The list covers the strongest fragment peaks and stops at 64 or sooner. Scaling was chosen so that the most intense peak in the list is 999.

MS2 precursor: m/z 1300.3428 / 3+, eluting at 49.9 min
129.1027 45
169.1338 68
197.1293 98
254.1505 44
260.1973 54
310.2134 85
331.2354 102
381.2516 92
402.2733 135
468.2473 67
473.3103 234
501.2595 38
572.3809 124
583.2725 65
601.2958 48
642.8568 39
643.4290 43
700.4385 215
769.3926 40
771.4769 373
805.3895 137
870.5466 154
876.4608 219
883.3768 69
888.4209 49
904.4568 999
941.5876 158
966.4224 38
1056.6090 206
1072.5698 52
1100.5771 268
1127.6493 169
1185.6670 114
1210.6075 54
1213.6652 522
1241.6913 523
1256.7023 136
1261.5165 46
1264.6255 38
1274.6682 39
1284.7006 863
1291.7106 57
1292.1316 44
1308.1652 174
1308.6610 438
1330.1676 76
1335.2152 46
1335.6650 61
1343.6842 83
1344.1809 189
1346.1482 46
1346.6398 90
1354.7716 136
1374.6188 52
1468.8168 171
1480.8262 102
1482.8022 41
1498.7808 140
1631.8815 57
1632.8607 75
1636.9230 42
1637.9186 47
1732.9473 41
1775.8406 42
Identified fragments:
129.1027	y(1)-H2O
169.1338	internal VP-CO
197.1293	internal VP
254.1505	internal PVG
260.1973	y(2)
310.2134	internal PVI
331.2354	y(3)
381.2516	internal PVIA
402.2733	y(4)
468.2473	internal PVGVD
473.3103	y(5)
501.2595	b(9)²⁺
572.3809	y(6)
583.2725	internal PVGVDD
601.2958	b(5)
642.8568	b(12)²⁺
700.4385	y(8)
771.4769	y(9)
805.3895	b(7)
870.5466	y(10)
876.4608	a(8)
904.4568	b(8)
941.5876	y(11)
1056.6090	y(12)
1100.5771	b(10)
1127.6493	y(13)
1185.6670	a(11)
1213.6652	b(11)
1241.6913	y(14)
1256.7023	a(12)
1284.7006	b(12)
1308.1652	y(27)²⁺
1308.6610	y(27)²⁺ 13C
1343.6842	y(28)²⁺
1344.1809	y(28)²⁺ 13C
1354.7716	y(15)
1468.8168	y(16)
1480.8262	b(14)
1631.8815	y(17)
1636.9230	b(16)
1637.9186	b(16) 13C
1732.9473	y(18)
Candidate sequences: {"SLERDGFVPVIAPVGVDDNGETYNINADAVAGAVAAALK": 0.99}
PTMs: none
Chemical formula: C171H272N46O58
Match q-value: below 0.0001
Source protein: Acetylglutamate kinase (argB, Q72C18)
Position in protein: 170-208
Organism: Nitratidesulfovibrio vulgaris

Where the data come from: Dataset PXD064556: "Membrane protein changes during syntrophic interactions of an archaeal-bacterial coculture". Organisms in this study: Nitratidesulfovibrio vulgaris str. Hildenborough and Methanococcus maripaludis S2. Sample details: material: whole cells; medium: CCMA medium, anaerobic, 37 °C; time: stationary phase. Proteolysis was carried out with trypsin. Fragmentation: HCD; instrument: Orbitrap Exploris 480.